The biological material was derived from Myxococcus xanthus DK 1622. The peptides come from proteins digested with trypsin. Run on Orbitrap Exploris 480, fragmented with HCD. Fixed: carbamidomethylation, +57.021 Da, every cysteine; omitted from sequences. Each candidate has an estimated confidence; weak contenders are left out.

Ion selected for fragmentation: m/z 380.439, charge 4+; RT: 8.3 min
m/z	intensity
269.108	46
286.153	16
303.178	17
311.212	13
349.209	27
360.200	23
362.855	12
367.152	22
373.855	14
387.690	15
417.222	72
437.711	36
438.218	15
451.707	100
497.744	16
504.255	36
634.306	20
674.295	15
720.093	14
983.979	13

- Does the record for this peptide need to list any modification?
  No, none.

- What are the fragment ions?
  303.178 is y(2) +QR, 360.200 is y(3) +G, 417.222 is y(4) +G, 504.255 is y(5) +S, 269.108 is b(2) +MH, 451.707 is b(7) 2+, 286.153 is y(2)-NH3

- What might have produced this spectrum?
  MHHRPNELSGGQR
Assignment confidence: 99%

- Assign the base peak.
  The ion at m/z 451.707 is b(7) 2+, corresponding to the first 7 residues (MHHRPNE), charge 2+.

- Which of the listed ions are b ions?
  b2 and b7.

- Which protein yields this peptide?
  ABC transporter, ATP-binding protein (MXAN_4174, Q1D4S4), residues 144 to 156.